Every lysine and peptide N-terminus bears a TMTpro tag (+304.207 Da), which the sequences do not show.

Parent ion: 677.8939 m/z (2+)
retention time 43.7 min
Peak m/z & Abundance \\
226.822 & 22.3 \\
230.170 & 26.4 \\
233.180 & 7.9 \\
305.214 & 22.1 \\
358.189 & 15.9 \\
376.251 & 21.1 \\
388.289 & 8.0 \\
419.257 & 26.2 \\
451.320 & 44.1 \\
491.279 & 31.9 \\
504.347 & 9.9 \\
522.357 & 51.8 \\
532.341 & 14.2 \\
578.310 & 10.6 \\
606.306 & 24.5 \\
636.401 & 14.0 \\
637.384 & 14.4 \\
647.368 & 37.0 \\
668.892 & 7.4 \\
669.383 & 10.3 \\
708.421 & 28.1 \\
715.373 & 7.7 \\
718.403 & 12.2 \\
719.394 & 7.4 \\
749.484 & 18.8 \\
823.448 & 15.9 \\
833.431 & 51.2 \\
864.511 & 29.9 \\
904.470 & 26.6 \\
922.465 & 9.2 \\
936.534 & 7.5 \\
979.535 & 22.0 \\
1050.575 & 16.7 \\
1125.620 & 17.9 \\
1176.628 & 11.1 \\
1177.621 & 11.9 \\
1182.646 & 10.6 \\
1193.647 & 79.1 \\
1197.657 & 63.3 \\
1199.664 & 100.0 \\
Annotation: tag ion (305.214) | b1 (419.257) | y1 (451.320) | y2-H2O (504.347) | y2 (522.357) | b3 (647.368) | p-H2O++ (668.892) | p-NH3++ (669.383) | y4 (708.421) | b5 (833.431) | b6 (904.470) | y6 (936.534)
Ranking: {"NEVEGAK": "probable"}
Mods: only the fixed ones
Elemental formula: C46[13C]14H101N11[15N]4O19
Monoisotopic mass: 1353.7749 Da
Explained intensity: 33%
Backbone bonds with an ion: 4 of 6
Neutral mass: 1353.773 Da

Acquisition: Biological source: Bdellovibrio bacteriovorus HD100. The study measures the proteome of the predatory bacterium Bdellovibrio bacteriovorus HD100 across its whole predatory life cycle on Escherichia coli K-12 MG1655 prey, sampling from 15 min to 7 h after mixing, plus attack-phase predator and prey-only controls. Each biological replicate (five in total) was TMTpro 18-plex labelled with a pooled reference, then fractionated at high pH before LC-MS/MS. Sample details: strain: HD100 and K-12 MG1655; material: cell pellet; genotype: wild type; medium: Ca/HEPES buffer. Digest: trypsin. Source instrument: Orbitrap Fusion Lumos.